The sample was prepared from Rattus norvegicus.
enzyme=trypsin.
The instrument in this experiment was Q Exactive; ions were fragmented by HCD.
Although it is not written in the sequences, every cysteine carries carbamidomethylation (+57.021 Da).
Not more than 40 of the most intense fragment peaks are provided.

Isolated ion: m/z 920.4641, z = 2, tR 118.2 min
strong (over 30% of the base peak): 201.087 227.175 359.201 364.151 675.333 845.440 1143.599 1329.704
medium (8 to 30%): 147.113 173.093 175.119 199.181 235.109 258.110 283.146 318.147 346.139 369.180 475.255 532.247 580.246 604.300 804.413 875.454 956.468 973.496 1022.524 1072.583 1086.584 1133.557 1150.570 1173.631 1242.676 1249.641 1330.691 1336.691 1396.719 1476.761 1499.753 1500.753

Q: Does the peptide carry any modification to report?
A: No.

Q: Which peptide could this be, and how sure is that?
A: EAYFSVGLQGIAENDVK
Confidence: almost certain, 99%
Not ruled out: none in contention

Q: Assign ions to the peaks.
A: 147.113 y1, 475.255 y4, 604.300 y5, 675.333 y6, 845.440 y8, 973.496 y9, 1086.584 y10, 1143.599 y11, 1242.676 y12, 1329.704 y13, 1476.761 y14, 201.087 b2, 364.151 b3, 956.468 y9-NH3, 346.139 b3-H2O, 580.246 b5-H2O, 173.093 a2, 235.109 int. AY
Probable second peptide in the scan: STGEAFVQFASQEIAEK, charge 2, m/z 921.45; its peaks: 804.413 y7, 875.454 y8, 1022.524 y9, 1150.570 y10, 1249.641 y11, 1396.719 y12